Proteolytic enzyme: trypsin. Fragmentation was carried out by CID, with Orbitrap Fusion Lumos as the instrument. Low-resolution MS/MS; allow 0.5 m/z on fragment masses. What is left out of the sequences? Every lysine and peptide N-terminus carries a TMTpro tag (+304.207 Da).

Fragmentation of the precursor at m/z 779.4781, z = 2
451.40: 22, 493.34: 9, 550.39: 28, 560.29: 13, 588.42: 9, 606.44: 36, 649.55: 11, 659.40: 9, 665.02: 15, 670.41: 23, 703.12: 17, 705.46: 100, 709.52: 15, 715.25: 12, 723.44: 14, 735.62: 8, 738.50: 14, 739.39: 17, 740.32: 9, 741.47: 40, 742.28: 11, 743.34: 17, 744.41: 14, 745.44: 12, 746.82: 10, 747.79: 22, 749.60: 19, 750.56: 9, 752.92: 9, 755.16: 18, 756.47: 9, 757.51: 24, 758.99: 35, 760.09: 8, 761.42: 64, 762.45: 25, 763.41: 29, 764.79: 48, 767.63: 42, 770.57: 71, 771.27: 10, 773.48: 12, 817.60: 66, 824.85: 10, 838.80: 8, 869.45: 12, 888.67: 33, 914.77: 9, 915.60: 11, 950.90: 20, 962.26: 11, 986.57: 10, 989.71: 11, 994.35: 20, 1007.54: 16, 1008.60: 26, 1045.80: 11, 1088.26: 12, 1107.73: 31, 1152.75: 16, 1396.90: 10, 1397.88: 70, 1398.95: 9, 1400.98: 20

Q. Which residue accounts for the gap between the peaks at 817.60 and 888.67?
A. The gap comes to 71.07. The residue that fits is alanine (A), residue mass 71.04.

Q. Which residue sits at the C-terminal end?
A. Lysine, K.

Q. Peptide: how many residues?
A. Length: 9 residues.

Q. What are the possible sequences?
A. TYTAPAVVK (confidence 99%)

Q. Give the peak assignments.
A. 770.57 is precursor-H2O++, 817.60 is y5, 741.47 is b4, 888.67 is y6, 1107.73 is b8, 550.39 is y2, 1008.60 is b7, 670.41 is b3, 451.40 is y1, 1152.75 is y8, 723.44 is b4-H2O, 649.55 is y3, 989.71 is y7, 742.28 is b4 iso1

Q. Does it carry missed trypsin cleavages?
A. The peptide contains none.